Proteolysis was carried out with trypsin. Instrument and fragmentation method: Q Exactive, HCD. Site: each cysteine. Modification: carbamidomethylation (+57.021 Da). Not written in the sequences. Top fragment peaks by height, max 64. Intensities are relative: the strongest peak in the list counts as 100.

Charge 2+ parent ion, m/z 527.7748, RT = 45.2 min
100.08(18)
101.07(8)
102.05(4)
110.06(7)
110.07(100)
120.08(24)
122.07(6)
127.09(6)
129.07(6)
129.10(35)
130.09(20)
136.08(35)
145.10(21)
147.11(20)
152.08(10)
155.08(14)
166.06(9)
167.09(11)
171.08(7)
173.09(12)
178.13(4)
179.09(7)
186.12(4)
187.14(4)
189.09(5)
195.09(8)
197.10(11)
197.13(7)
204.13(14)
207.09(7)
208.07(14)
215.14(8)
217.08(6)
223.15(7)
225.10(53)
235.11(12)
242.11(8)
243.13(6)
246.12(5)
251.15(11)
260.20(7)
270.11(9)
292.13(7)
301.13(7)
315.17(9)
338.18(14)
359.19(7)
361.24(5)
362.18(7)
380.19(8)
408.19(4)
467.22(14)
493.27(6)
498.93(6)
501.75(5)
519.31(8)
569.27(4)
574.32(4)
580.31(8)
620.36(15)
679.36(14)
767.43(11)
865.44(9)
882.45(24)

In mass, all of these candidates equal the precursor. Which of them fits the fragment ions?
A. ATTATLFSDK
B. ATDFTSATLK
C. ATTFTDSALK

Option B, ATDFTSATLK.

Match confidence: very strong, 99%
Peaks accounted for:
ion	m/z
immonium F	120.08
y1-H2O+	129.10
y1-NH3+	130.09
a2+	145.10
y1+	147.11
b2-H2O+	155.08
b2+	173.09
y2+	260.20
b3-H2O+	270.11
y3+	361.24
y5+	519.31
y6+	620.36
y7+	767.43
y8+	882.45